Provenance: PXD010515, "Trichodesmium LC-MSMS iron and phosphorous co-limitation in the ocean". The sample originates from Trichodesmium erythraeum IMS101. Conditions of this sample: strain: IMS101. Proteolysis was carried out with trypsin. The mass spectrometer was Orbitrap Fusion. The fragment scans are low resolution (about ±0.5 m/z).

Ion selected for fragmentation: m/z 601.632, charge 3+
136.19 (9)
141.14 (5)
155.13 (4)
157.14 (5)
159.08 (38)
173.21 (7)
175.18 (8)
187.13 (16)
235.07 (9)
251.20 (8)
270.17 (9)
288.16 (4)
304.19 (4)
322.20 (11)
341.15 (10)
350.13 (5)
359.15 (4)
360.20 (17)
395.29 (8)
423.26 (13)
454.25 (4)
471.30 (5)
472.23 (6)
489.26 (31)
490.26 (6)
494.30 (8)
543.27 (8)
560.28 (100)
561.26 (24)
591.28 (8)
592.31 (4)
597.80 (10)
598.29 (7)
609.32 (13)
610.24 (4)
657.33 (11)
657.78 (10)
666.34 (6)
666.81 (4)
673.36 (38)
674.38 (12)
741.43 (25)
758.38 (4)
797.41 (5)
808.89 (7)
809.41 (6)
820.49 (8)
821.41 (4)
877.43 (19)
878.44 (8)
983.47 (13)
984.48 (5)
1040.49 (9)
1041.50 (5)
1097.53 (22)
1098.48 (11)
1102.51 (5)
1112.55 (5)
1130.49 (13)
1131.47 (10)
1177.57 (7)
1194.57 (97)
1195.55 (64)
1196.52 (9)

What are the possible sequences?
1. DATAIHPGYGFLAENAR | secure, 99%

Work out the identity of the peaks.
  136.19 Imm-Y
  157.14 y1-H2O
  159.08 a2
  175.18 y1
  187.13 b2
  270.17 b3-H2O
  288.16 b3
  341.15 b4-H2O
  359.15 b4
  360.20 y3
  454.25 b5-H2O
  471.30 y4-H2O
  489.26 y4
  490.26 y4 13C
  543.27 y5-NH3
  560.28 y5
  561.26 y5 13C
  591.28 b6-H2O
  597.80 y11^2
  609.32 b6
  610.24 b6 13C
  666.34 y12^2
  673.36 y6
  674.38 y6 13C
  758.38 y14^2
  808.89 y15^2
  820.49 y7
  821.41 y7 13C
  877.43 y8
  878.44 y8 13C
  983.47 b10
  984.48 b10 13C
  1040.49 y9
  1041.50 y9 13C
  1097.53 y10
  1098.48 y10 13C
  1112.55 b11-H2O
  1130.49 b11
  1131.47 b11 13C
  1177.57 y11-NH3
  1194.57 y11
  1195.55 y11 13C

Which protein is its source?
Biotin carboxylase (Tery_3707, Q10YA8), residues 75 to 91.

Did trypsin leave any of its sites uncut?
Count: 0.

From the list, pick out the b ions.
b2, b3, b4, b6, b10 and b11.